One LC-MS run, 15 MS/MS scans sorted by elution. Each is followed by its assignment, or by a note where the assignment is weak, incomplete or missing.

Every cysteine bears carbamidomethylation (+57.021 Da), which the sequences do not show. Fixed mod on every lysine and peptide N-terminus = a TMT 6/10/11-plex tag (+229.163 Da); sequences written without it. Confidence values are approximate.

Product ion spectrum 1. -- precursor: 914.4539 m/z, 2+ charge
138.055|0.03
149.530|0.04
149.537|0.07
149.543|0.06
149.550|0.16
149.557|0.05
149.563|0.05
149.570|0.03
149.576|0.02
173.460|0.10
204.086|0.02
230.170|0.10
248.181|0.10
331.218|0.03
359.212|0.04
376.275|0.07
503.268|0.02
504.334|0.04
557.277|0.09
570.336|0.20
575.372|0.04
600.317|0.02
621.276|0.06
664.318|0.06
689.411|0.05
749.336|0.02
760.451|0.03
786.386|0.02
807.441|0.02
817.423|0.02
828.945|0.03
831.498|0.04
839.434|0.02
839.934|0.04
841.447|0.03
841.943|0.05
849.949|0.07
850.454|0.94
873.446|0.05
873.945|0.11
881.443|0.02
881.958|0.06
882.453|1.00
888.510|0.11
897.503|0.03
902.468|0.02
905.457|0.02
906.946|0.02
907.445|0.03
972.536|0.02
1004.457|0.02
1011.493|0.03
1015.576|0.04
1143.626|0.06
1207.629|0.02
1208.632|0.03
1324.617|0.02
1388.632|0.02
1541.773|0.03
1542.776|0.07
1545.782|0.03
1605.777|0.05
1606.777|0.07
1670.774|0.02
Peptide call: EM[Oxidation]DQTM[Oxidation]AANAQK - 90%
Calculated monoisotopic mass: 1826.8908 Da | Matched intensity: 36% | Bonds covered: 8 of 11 | From protein: UMP-CMP kinase (CMPK1, P30085) | Residues: 75-86
Fragment annotation: 882.45 [p-CH4SO^2], 230.17 [intact tag], 557.28 [b3-CH4SO], 376.28 [y1], 1143.63 [y9-CH4SO], 621.28 [b3], 689.41 [y4], 575.37 [y3], 504.33 [y2], 359.21 [b1], 1015.58 [y8-CH4SO], 760.45 [y5], 331.22 [a1], 1004.46 [b7-CH4SO], 786.39 [b5-CH4SO], 749.34 [b4], 1388.63 [b11-CH4SO], 1207.63 [y9]

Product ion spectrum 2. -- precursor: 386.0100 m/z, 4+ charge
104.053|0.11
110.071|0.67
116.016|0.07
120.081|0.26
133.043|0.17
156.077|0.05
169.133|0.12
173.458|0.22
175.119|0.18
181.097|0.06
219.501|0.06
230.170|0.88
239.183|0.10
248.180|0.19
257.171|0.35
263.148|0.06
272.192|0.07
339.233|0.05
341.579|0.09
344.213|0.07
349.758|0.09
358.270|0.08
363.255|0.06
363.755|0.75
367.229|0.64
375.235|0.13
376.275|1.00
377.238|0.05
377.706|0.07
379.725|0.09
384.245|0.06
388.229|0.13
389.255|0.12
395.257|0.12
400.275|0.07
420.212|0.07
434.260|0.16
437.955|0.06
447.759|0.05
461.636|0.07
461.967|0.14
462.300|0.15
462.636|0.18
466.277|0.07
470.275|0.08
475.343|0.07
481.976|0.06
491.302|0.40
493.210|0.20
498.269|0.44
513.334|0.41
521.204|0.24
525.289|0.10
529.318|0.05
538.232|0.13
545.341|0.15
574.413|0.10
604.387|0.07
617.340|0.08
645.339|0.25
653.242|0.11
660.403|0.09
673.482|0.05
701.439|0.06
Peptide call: RKPPIDK - 65%
Fragment annotation: 376.28 [y1], 230.17 [intact tag], 363.76 [b2-NH3^2], 491.30 [y2], 389.26 [b6^3], 604.39 [y3], 701.44 [y4]

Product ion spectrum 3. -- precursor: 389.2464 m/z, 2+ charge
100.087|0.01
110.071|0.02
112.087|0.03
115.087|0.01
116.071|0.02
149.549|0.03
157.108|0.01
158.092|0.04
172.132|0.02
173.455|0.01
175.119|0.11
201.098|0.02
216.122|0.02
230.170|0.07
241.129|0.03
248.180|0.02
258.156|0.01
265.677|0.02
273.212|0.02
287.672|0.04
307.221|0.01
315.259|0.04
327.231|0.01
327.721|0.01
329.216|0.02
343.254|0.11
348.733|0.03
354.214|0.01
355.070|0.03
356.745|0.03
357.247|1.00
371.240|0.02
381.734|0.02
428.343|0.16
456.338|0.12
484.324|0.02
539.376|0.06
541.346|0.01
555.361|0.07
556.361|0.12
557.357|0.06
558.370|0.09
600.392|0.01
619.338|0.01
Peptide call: unknown

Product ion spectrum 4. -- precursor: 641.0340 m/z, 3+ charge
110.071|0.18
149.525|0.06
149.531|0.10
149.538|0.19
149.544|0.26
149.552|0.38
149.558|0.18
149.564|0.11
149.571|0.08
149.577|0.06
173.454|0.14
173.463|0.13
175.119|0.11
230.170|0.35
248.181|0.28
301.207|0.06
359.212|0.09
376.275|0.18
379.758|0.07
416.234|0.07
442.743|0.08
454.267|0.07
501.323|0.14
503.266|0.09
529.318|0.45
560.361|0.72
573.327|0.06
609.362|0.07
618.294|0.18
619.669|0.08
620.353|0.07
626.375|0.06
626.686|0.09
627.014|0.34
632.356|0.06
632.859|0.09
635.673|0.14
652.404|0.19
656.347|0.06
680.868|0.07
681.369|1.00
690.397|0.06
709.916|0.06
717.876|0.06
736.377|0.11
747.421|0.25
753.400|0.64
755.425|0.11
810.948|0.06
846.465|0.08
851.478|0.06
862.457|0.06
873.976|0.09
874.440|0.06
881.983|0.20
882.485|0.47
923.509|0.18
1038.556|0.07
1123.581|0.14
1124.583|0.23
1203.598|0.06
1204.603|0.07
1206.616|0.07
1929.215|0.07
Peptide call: ASDDGKLTDPSK - 85%
Calculated monoisotopic mass: 1920.0773 Da | Matched intensity: 28% | Bonds covered: 6 of 11 | From protein: RAF proto-oncogene serine/threonine-protein kinase (RAF1, P04049) | Residues: 42-53
Fragment annotation: 681.37 [b9^2], 560.36 [y3], 230.17 [intact tag], 652.40 [y8^2], 376.28 [y1], 618.29 [b4], 503.27 [b3], 709.92 [y9^2], 810.95 [y11^2], 573.33 [b7^2], 301.21 [b1]

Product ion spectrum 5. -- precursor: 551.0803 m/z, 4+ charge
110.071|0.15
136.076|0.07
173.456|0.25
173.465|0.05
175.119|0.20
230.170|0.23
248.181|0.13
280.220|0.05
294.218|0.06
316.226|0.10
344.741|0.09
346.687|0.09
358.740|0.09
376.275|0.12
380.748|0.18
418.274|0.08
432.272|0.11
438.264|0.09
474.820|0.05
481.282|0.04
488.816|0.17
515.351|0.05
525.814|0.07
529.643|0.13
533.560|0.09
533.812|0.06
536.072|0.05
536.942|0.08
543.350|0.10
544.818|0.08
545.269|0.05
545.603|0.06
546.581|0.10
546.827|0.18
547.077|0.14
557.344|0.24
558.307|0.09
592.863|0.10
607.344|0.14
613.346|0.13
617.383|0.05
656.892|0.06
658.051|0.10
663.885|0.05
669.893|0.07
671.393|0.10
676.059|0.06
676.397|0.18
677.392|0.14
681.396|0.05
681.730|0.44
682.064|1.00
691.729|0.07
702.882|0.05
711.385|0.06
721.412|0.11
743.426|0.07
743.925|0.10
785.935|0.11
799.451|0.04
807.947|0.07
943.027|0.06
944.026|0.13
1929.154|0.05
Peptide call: KEFLHAQEEVKR - 99%
Calculated monoisotopic mass: 2200.2937 Da | Matched intensity: 43% | Bonds covered: 10 of 11 | From protein: 26S proteasome regulatory subunit 6B (PSMC4, P43686) | Residues: 70-81
Fragment annotation: 557.34 [b5^2], 230.17 [intact tag], 175.12 [y1], 380.75 [y4^2], 676.40 [b11^3], 546.83 [p-NH3^4], 488.82 [b4^2], 110.07 [imm. H], 547.08 [p-NH3^4 iso1], 613.35 [y8^2], 785.94 [b9^2], 432.27 [b3^2], 721.41 [b8^2], 592.86 [b6^2], 546.58 [p-H2O^4], 743.93 [y10^2 iso1], 316.23 [y3^2], 438.26 [b7^3], 358.74 [b2^2], 544.82 [y7^2], 743.43 [y10^2], 669.89 [y9^2], 807.95 [y11^2], 656.89 [b7^2], 294.22 [b1^2], 515.35 [y2-NH3], 481.28 [b8^3]

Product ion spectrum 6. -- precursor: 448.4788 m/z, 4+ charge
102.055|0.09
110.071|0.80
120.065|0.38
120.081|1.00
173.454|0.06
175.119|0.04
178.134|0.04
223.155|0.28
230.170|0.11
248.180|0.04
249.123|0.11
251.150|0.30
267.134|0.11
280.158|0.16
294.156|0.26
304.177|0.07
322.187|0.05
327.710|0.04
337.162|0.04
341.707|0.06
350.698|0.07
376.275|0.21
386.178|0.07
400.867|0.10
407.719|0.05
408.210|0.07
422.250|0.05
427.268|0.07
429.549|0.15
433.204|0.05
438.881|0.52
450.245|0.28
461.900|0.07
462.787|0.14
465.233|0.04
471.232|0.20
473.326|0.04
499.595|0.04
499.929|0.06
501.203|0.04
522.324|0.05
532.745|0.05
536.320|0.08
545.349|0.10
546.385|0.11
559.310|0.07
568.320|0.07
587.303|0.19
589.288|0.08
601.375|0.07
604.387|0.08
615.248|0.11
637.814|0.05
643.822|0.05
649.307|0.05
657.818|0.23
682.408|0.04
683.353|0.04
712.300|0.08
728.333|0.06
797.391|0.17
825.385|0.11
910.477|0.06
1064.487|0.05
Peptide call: none found

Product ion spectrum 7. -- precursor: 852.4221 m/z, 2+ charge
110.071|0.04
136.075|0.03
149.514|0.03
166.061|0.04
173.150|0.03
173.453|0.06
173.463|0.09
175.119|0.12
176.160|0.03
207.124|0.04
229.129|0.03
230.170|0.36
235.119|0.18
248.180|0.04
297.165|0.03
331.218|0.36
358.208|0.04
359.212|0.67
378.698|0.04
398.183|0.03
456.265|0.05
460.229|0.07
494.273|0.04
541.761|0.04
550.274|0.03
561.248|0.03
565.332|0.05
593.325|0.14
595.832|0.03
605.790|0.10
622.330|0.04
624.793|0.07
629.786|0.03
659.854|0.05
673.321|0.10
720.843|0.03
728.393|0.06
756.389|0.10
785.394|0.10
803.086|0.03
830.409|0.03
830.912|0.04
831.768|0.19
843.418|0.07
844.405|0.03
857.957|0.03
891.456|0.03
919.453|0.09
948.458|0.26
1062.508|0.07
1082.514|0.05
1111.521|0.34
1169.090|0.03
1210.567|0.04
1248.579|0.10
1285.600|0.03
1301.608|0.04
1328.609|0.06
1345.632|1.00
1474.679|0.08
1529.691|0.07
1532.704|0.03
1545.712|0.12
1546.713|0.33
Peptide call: EPHYYYQFTAR - 99%
Calculated monoisotopic mass: 1702.8306 Da | Matched intensity: 74% | Bonds covered: 8 of 10 | From protein: Zona pellucida-binding protein 1 (ZPBP, Q9BS86) | Residues: 166-176
Fragment annotation: 1345.63 [y10], 359.21 [b1], 230.17 [intact tag], 331.22 [a1], 1111.52 [y8], 948.46 [y7], 235.12 [int PH], 593.33 [b3], 175.12 [y1], 756.39 [b4], 673.32 [y10^2], 1248.58 [y9], 605.79 [b7^2], 785.39 [y6], 919.45 [b5], 624.79 [y9^2], 843.42 [p-H2O^2], 460.23 [b5^2], 1328.61 [y10-NH3], 728.39 [a4], 1082.51 [b6], 456.27 [b2], 565.33 [a3], 1210.57 [b7], 207.12 [int PH-CO], 541.76 [b6^2], 622.33 [y5], 494.27 [y4], 110.07 [imm. H], 720.84 [b9-H2O^2], 398.18 [int PHY], 136.08 [imm. Y], 891.46 [a5], 561.25 [int PHYY], 229.13 [y2-NH3]

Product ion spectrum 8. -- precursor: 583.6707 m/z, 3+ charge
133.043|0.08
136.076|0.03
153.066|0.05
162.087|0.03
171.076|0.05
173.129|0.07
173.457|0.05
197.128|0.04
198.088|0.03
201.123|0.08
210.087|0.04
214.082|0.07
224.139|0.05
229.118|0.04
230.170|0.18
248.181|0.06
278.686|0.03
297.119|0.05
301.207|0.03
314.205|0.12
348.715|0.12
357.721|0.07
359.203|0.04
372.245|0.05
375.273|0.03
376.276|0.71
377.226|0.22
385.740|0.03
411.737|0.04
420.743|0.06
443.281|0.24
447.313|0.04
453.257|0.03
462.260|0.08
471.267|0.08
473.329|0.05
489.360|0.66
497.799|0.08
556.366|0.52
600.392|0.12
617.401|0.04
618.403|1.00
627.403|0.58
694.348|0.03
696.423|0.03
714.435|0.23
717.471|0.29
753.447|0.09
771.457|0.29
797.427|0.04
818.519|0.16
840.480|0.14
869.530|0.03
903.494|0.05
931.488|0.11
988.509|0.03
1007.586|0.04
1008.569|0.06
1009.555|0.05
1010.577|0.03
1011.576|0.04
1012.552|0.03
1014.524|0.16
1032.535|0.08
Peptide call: AAALASGCTVEIK - 99%
Calculated monoisotopic mass: 1747.9908 Da | Matched intensity: 73% | Bonds covered: 12 of 12 | From protein: Xaa-Arg dipeptidase (PM20D2, Q8IYS1) | Residues: 296-308
Fragment annotation: 618.40 [y3], 376.28 [y1], 489.36 [y2], 627.40 [b5], 556.37 [b4], 717.47 [y4], 771.46 [b7], 443.28 [b3], 714.44 [b6], 230.17 [intact tag], 1014.52 [b9-H2O], 818.52 [y5], 600.39 [y3-H2O], 931.49 [b8], 753.45 [b7-H2O], 133.04 [imm. C(cam)], 1032.54 [b9], 201.12 [int TV], 173.13 [int TV-CO], 903.49 [a8], 372.25 [b2], 229.12 [int VE], 301.21 [b1], 696.42 [b6-H2O]

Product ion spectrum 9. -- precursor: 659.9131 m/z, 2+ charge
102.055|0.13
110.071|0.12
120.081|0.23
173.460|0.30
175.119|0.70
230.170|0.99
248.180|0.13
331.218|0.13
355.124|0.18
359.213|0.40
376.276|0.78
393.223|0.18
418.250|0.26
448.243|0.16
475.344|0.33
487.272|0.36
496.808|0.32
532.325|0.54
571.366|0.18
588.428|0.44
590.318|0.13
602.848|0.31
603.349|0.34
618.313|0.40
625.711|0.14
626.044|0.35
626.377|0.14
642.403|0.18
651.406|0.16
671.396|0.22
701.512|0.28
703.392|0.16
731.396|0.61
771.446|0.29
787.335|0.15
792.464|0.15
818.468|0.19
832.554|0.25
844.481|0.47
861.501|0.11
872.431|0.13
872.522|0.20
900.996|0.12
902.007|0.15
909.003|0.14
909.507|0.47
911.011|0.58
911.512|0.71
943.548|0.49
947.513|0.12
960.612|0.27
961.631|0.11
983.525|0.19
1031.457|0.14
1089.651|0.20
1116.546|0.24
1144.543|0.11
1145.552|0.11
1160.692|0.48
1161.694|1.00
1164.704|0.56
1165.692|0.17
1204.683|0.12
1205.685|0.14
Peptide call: EQMILVK - 99%
Calculated monoisotopic mass: 1317.8096 Da | Matched intensity: 34% | Bonds covered: 6 of 6 | From protein: Conserved oligomeric Golgi complex subunit 7 (COG7, P83436) | Residues: 85-91
Fragment annotation: 230.17 [intact tag], 376.28 [y1], 731.40 [b4], 943.55 [b6], 844.48 [b5], 588.43 [y3], 359.21 [b1], 618.31 [b3], 487.27 [b2], 475.34 [y2], 701.51 [y4], 960.61 [y6], 832.55 [y5], 102.06 [imm. E], 590.32 [a3], 331.22 [a1]

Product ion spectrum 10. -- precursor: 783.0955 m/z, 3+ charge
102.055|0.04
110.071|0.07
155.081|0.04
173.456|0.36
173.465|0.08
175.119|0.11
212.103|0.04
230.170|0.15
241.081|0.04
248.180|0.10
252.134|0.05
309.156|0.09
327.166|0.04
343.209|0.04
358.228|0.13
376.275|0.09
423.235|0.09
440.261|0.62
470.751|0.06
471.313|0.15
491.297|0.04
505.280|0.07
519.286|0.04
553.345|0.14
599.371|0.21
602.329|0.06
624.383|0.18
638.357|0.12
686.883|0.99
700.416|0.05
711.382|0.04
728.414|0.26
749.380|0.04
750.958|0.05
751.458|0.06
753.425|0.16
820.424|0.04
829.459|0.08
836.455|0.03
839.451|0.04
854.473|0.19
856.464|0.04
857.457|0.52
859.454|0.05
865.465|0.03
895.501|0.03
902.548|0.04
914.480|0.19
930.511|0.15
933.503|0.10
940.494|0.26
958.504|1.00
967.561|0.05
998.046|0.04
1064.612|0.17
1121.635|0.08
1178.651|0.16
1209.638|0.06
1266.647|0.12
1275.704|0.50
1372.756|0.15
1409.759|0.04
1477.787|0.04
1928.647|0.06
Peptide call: unidentified

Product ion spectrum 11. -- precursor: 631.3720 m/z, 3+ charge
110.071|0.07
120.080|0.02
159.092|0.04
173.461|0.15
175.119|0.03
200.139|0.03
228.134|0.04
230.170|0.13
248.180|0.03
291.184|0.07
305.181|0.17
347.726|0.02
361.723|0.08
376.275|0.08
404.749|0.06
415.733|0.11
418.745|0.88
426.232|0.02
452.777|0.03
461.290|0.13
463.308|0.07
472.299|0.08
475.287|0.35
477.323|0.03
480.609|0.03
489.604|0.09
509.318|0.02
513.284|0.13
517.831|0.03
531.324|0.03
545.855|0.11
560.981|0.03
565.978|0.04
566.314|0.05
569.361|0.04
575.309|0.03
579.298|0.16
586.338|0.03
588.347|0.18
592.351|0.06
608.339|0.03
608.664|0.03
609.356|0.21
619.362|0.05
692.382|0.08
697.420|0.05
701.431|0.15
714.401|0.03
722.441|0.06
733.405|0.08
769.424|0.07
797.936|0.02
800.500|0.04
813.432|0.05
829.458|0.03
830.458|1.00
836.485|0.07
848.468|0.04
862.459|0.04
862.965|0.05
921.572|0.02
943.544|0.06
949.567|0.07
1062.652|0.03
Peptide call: unidentified
Some peaks fit a peptide that may have been co-isolated: DIQQHKEEAWVIGSVVAR (4+), giving 175.12 [y1], 531.32 [y5], 586.34 [b3], 588.35 [y6], 701.43 [y7], 714.40 [b4], 800.50 [y8]

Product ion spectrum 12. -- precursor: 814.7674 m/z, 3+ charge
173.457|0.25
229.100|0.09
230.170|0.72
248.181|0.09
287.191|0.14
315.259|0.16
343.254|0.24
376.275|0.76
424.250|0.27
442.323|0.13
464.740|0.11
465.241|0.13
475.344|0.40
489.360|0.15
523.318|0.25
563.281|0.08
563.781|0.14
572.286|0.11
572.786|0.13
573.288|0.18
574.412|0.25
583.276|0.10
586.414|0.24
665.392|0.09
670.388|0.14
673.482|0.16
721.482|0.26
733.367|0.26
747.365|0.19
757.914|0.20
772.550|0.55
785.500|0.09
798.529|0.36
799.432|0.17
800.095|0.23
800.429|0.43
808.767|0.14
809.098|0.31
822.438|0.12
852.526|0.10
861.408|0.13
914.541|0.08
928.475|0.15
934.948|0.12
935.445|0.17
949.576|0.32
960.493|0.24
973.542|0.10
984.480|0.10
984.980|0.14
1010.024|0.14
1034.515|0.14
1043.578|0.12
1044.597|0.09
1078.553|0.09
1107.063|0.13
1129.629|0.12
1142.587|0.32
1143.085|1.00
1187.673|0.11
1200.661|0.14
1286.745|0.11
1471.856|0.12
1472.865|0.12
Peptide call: no confident match

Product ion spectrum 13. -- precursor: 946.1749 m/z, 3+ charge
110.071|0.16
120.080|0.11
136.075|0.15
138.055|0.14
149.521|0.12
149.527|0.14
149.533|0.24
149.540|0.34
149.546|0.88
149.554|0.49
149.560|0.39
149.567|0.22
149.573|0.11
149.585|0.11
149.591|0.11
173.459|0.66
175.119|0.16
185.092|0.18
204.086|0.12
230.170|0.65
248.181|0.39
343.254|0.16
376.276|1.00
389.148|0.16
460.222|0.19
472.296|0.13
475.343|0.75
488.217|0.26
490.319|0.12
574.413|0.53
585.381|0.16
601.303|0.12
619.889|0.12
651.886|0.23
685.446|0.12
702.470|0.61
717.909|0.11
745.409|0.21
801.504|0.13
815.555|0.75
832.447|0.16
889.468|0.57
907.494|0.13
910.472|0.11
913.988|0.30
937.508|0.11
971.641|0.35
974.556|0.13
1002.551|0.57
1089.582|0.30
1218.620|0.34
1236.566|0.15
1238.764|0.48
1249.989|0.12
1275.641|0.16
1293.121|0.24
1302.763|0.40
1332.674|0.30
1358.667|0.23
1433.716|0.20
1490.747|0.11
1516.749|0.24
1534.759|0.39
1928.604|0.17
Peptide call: IELCSGLSEGGTTPSM[Oxidation]GVLQVVK - 99%
Calculated monoisotopic mass: 2835.5128 Da | Matched intensity: 60% | Bonds covered: 19 of 22 | From protein: Copper homeostasis protein cutC homolog (CUTC, Q9NTM9) | Residues: 49-71
Fragment annotation: 376.28 [y1], 815.56 [y5], 475.34 [y2], 230.17 [intact tag], 702.47 [y4], 1002.55 [b7], 889.47 [b6], 574.41 [y3], 1238.76 [y10-CH4SO], 1302.76 [y10], 1534.76 [b13], 971.64 [y7], 1218.62 [b9], 1089.58 [b8], 1332.67 [b11], 488.22 [int PSM[Oxidation]GV], 1516.75 [b13-H2O], 651.89 [y10^2], 745.41 [b4], 1433.72 [b12], 185.09 [int PS], 343.25 [b1], 389.15 [int PSM[Oxidation]G], 585.38 [b3], 1275.64 [b10], 832.45 [b5], 974.56 [a7], 472.30 [b2], 685.45 [y4-NH3], 619.89 [y10-CH4SO^2], 601.30 [int PSM[Oxidation]GVL]

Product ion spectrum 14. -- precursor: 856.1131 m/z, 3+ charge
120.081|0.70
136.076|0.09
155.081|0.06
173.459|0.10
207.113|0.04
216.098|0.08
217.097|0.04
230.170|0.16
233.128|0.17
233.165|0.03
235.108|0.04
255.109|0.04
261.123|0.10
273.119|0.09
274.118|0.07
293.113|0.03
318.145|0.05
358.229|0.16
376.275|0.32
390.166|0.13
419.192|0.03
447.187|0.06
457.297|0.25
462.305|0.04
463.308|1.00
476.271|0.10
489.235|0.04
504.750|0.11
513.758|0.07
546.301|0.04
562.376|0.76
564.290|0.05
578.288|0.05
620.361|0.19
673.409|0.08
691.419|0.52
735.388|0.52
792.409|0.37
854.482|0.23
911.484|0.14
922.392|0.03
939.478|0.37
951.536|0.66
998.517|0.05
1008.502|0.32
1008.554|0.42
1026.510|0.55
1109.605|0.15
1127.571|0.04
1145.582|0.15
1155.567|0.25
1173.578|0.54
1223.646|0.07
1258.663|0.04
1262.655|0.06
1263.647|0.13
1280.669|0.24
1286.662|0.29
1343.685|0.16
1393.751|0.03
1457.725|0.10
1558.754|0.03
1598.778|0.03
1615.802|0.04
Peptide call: QVYDGFSFIGNTGPYEVSK - 99%
Calculated monoisotopic mass: 2565.3157 Da | Matched intensity: 95% | Bonds covered: 18 of 18 | From protein: Translin-associated protein X (TSNAX, Q99598) | Residues: 223-241
Fragment annotation: 463.31 [y2], 562.38 [y3], 120.08 [imm. F], 951.54 [y6], 1026.51 [b7], 1173.58 [b8], 691.42 [y4], 735.39 [b4], 1008.55 [y7], 939.48 [b6], 792.41 [b5], 376.28 [y1], 1008.50 [b7-H2O], 1286.66 [b9], 457.30 [b2], 1155.57 [b8-H2O], 1280.67 [y10], 854.48 [y5], 620.36 [b3], 233.13 [int PY-CO], 1343.69 [b10], 358.23 [b1], 230.17 [intact tag], 1145.58 [a8], 1109.61 [y8], 911.48 [a6], 390.17 [int PYE], 1263.65 [y10-NH3], 476.27 [y6^2], 1457.73 [b11], 261.12 [int PY], 273.12 [int GNT], 136.08 [imm. Y], 216.10 [int NT], 673.41 [y4-H2O], 1223.65 [y9], 447.19 [int GPYE], 155.08 [int GP], 1262.66 [y10-H2O], 998.52 [a7], 318.15 [int GPY], 546.30 [y8-H2O^2], 1258.66 [a9], 217.10 [int FS-H2O], 255.11 [int GNT-H2O], 1615.80 [b13], 235.11 [int FS], 489.24 [int PYEV], 207.11 [int FS-CO], 293.11 [int YE], 1393.75 [y11], 419.19 [int TGPY], 1598.78 [b13-NH3]

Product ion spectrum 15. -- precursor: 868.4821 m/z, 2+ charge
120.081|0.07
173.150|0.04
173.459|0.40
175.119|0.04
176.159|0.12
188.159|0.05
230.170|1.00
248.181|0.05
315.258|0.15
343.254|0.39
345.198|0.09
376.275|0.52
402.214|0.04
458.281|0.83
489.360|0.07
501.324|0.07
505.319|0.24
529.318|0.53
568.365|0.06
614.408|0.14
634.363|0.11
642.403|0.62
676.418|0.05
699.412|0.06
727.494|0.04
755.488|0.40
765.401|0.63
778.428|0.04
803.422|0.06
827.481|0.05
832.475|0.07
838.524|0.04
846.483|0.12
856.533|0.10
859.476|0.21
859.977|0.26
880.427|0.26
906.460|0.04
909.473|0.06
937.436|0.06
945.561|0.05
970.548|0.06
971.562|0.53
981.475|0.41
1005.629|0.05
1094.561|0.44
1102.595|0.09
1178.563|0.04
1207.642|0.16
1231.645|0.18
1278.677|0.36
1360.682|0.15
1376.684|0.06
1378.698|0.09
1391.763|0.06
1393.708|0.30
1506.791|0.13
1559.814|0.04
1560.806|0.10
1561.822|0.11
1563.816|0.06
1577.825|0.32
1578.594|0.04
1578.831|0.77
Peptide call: LDAILTDMEEK - 99%
Calculated monoisotopic mass: 1734.9479 Da | Matched intensity: 72% | Bonds covered: 10 of 10 | From protein: 5-phosphohydroxy-L-lysine phospho-lyase (PHYKPL, Q8IUZ5) | Residues: 429-439
Fragment annotation: 230.17 [intact tag], 458.28 [b2], 765.40 [y4], 642.40 [b4], 971.56 [b7], 529.32 [b3], 376.28 [y1], 1094.56 [y7], 981.48 [y6], 755.49 [b5], 343.25 [b1], 1278.68 [y9], 1393.71 [y10], 859.98 [p-H2O^2 iso1], 880.43 [y5], 505.32 [y2], 859.48 [p-H2O^2], 1231.65 [b9], 1207.64 [y8], 1360.68 [b10], 315.26 [a1], 614.41 [a4], 634.36 [y3], 856.53 [b6], 1102.60 [b8], 501.32 [a3], 1376.68 [y10-NH3], 727.49 [a5], 838.52 [b6-H2O]
Likely interfering peptide: DGLAQLMCELK (2+), giving 489.36 [y2], 778.43 [y4], 827.48 [b6], 909.47 [y5], 1391.76 [y10]

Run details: The sample was taken from Homo sapiens. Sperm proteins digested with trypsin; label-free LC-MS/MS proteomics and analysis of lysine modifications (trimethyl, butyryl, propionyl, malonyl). Conditions of this sample: material: sperm from semen; clinical group: normal. Proteolysis was carried out with trypsin. MS/MS on Orbitrap Fusion, fragmentation by HCD.